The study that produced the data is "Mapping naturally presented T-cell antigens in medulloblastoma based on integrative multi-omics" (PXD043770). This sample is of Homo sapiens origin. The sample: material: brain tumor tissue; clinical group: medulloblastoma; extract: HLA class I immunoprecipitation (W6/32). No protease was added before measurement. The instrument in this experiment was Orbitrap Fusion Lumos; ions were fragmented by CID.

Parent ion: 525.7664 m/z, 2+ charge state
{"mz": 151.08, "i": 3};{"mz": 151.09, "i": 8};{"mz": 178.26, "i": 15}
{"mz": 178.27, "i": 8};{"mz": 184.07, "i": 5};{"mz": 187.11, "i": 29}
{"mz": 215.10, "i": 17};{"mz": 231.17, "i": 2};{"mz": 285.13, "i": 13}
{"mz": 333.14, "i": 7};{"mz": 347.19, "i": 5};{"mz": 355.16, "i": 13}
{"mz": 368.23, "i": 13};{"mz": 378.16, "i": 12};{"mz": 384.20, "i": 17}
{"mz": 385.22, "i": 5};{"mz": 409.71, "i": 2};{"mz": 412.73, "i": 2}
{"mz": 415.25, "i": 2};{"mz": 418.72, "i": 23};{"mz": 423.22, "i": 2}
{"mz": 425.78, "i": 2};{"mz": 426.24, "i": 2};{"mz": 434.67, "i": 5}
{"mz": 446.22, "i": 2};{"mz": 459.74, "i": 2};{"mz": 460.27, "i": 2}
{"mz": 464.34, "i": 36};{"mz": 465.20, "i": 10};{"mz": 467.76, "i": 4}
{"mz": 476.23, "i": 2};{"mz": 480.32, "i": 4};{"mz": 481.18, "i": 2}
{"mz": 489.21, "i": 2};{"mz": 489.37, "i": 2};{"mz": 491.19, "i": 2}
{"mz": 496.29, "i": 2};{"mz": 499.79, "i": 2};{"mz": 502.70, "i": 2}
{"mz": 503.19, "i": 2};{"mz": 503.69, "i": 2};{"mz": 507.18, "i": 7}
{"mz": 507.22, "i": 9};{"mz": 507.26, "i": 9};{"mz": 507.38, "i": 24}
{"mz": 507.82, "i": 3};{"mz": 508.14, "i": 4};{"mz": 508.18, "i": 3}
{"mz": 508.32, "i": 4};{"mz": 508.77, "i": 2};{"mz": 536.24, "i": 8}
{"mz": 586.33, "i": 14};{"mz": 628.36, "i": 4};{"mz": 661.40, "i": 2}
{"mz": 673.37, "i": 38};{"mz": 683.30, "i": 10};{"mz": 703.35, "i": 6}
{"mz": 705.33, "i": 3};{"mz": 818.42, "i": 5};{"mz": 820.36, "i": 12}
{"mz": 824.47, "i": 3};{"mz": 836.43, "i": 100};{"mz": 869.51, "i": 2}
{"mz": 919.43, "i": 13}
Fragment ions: 231.17 (y2); 368.23 (y3); 586.33 (y5); 673.37 (y6); 836.43 (y7); 418.72 (y7++); 215.10 (b2); 378.16 (b3); 465.20 (b4); 536.24 (b5); 683.30 (b6); 820.36 (b7); 919.43 (b8); 818.42 (y7-H2O); 409.71 (y7-H2O++); 187.11 (a2); 285.13 (internal-FH); 384.20 (internal-FHV)
ID: DVYSAFHVL - 0.99
PTMs: none
Elemental formula: C50H71N11O14
Mass error: +0.0 ppm
Bond coverage: 7 of 8
Protein match: Ras-like protein family member 11B (RASL11B, Q9BPW5)
Residues: 189-197
Observed mass: 1049.518 Da